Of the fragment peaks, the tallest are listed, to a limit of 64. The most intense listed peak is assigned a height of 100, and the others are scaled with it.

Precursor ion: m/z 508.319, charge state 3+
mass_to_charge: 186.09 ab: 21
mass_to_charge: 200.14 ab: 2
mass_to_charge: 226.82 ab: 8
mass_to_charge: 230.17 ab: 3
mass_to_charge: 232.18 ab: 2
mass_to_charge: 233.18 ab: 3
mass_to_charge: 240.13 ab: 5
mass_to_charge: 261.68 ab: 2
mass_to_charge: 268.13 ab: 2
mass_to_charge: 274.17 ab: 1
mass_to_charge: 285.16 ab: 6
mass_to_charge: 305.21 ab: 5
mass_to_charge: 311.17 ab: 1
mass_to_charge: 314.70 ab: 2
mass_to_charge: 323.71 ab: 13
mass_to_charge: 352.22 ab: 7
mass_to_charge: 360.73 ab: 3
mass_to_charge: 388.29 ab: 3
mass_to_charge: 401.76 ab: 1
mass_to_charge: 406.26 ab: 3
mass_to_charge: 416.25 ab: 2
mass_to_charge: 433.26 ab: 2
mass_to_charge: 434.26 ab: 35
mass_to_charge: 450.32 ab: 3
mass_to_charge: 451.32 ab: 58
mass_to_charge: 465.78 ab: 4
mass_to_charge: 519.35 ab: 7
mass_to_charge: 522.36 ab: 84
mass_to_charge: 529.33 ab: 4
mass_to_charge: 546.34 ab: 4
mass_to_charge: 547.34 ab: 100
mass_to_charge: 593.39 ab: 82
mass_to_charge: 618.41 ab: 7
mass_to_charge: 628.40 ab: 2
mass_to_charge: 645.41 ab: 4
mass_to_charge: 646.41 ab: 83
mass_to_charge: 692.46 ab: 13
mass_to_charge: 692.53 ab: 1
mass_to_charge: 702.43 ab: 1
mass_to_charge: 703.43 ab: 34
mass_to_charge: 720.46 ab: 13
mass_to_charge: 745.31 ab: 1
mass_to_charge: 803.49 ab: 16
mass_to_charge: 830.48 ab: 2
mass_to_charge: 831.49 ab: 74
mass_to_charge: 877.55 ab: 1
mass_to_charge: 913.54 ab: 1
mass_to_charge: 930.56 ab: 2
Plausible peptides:
* [TMTpro]-ELVGQVAAK[TMTpro] - 0.99
Elemental formula: C56[13C]14H121N13[15N]4O19
Intensity explained: 87%
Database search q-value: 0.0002
Fragment annotation: internal-GQ 186.09 | y2(2+) 261.68 | internal-VGQ 285.16 | tag ion 305.21 | a1 406.26 | b1 434.26 | y1 451.32 | a2 519.35 | y2 522.36 | b2-H2O 529.33 | b2 547.34 | y3 593.39 | a3 618.41 | b3-H2O 628.40 | b3 646.41 | y4 692.46 | b4 703.43 | y5-NH3 803.49 | b5 831.49 | y6 877.55 | b6-NH3 913.54 | b6 930.56

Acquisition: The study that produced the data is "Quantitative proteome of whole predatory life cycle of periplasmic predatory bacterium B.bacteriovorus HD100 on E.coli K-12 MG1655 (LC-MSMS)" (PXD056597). Source species: Bdellovibrio bacteriovorus HD100. Experimental condition: strain: HD100 and K-12 MG1655; material: cell pellet; genotype: wild type; medium: Ca/HEPES buffer. The protein sample was treated with trypsin for digestion. The measurements were made on Orbitrap Fusion Lumos.